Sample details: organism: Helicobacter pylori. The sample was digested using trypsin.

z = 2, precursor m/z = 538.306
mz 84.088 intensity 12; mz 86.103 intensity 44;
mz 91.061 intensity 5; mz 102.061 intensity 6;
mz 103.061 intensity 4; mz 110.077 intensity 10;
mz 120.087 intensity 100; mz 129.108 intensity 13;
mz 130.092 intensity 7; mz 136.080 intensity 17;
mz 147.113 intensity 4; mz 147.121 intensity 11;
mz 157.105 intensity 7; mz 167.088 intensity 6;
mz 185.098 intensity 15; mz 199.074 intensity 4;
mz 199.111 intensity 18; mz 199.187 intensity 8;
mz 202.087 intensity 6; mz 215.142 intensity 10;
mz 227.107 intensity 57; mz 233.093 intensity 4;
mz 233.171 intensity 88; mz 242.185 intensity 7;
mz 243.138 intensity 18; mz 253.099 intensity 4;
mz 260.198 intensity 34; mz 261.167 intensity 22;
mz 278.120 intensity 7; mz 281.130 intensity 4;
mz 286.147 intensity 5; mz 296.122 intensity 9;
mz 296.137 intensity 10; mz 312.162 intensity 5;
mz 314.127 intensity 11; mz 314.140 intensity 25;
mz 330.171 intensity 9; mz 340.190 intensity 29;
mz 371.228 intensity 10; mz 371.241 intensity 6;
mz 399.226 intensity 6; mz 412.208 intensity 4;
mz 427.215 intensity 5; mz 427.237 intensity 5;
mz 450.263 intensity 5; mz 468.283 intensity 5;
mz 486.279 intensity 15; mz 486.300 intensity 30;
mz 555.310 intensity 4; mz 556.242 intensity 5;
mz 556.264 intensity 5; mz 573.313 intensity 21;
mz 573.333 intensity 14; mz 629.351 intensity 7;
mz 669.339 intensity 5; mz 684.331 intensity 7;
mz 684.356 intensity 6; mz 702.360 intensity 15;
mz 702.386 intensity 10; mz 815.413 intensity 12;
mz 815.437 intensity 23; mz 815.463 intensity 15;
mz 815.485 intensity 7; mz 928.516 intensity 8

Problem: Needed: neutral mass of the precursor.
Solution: 1074.597 Da, from (m/z − 1.00728) × 2.

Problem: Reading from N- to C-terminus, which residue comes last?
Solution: It is lysine (K).

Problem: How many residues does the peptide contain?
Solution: The peptide has 9 residues.

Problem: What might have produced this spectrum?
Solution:
1) FLLESPELK, 0.99

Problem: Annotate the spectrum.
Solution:
147.113	y1
260.198	y2
486.300	y4
573.333	y5
702.360	y6
815.463	y7
928.516	y8
261.167	b2
130.092	y1-NH3
242.185	y2-H2O
371.228	y3-H2O
468.283	y4-H2O
555.310	y5-H2O
684.356	y6-H2O
399.226	y7-H2O++
669.339	b6-H2O
120.087	a1
233.171	a2
296.122	int ESP-H2O
312.162	int LES-H2O
314.140	int ESP
330.171	int LES
340.190	int PEL

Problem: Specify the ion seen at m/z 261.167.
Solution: m/z 261.167 represents b2, namely the first 2 residues (FL), charge 1+.

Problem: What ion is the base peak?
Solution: Ion a1 is the peak at m/z 120.087: the first residue (F), charge 1+, minus CO.

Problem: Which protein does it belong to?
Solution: Acriflavin resistance protein (B0X41_04870, A0AB36KC38, Helicobacter pylori), residues 680 to 688; it is shared, with other genes numbering 26.